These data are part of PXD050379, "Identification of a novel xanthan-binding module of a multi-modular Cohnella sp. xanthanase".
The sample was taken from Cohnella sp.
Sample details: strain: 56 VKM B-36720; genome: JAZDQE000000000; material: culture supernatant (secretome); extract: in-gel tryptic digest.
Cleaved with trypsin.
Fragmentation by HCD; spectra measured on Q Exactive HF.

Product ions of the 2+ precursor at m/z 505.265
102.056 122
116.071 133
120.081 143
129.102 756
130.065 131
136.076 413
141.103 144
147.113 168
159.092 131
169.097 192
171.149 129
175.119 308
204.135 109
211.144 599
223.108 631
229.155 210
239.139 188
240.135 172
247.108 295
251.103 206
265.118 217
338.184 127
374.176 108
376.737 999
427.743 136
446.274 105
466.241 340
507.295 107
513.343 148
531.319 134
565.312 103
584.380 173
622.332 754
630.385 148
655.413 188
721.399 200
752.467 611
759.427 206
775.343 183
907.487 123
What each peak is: 147.113 (y1 +K), 204.135 (y2 +G), 531.319 (y5 +VLD), 630.385 (y6 +V), 759.427 (y7 +E), 251.103 (b2 +SY), 129.102 (y1-H2O), 223.108 (a2), 102.056 (E immonium), 136.076 (Y immonium)
Top candidate: SYEVVLDGK
Confidence: 0.99
Mods: none
Molecular formula: C45H72N10O16
Monoisotopic mass: 1008.5128 Da
Explained intensity: 28%
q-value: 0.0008
Protein: Phage portal protein (KB449_26425, A0ABT6TQL0)
Precursor neutral mass: 1008.515 Da
Residues whose order the peaks leave open: S1-Y2, V5-D7